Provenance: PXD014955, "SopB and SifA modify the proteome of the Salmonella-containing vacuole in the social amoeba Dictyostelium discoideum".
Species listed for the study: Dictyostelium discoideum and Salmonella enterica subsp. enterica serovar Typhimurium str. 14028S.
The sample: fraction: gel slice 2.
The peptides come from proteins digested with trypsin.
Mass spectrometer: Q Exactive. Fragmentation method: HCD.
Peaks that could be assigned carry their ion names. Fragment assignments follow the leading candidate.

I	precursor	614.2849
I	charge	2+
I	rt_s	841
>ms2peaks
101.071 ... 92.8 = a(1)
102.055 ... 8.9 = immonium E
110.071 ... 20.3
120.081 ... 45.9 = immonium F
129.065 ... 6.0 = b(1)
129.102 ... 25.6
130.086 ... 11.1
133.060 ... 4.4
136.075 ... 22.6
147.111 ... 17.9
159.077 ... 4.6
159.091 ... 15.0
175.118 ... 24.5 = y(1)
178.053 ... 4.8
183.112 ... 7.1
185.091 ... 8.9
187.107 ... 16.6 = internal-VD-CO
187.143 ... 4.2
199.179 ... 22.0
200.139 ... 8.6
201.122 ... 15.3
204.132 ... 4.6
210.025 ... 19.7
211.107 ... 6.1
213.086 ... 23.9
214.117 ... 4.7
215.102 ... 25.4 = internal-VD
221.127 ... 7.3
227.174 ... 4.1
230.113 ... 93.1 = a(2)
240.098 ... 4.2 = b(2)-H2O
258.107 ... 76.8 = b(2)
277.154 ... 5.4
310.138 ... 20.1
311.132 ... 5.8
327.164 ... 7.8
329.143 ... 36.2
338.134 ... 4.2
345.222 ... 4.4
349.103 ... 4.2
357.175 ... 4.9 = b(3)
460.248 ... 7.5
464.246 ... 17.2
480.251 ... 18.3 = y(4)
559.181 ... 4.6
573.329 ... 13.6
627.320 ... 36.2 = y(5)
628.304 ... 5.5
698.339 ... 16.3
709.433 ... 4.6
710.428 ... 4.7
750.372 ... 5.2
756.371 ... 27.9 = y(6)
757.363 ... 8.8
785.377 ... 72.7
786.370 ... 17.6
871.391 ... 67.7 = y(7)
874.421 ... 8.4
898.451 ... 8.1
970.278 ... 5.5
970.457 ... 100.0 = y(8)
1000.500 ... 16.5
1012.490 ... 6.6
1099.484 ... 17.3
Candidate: (cam)-AEVDEFSAFR
How sure: 0.50
Competing matches: AE(cam)VDEFSAFR, 0.35
The peaks do not settle the modification site.
Protein match: Translocon-associated protein subunit gamma (ssr3, Q55GT5)
Taxon: Dictyostelium discoideum
Precursor neutral mass: 1226.555 Da